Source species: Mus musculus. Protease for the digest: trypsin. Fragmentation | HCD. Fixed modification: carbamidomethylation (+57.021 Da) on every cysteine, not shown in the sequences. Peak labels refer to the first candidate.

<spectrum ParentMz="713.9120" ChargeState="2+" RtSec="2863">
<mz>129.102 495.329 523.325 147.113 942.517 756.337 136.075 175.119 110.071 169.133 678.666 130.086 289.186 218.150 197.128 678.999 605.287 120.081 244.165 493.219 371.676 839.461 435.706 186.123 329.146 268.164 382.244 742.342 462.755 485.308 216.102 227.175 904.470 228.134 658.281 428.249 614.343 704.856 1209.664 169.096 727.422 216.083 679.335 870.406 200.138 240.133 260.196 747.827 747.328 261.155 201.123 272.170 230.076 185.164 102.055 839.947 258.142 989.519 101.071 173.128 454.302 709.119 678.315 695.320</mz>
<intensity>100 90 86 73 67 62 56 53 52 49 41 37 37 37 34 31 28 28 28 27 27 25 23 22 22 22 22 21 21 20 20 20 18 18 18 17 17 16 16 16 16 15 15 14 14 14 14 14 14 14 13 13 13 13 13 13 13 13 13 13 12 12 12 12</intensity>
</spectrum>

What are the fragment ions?
147.113 y1 +K
218.150 y2 +A
289.186 y3 +A
485.308 y5 +PV
614.343 b5
727.422 b6 +L
942.517 b8 +TN
1209.664 b11 +PVA
129.102 y1-18
130.086 y1-17
200.138 y2-18
201.123 y2-17
462.755 b8-18^2+
268.164 int PVA

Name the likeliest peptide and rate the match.
RNVMILTNPVAAK (almost certain)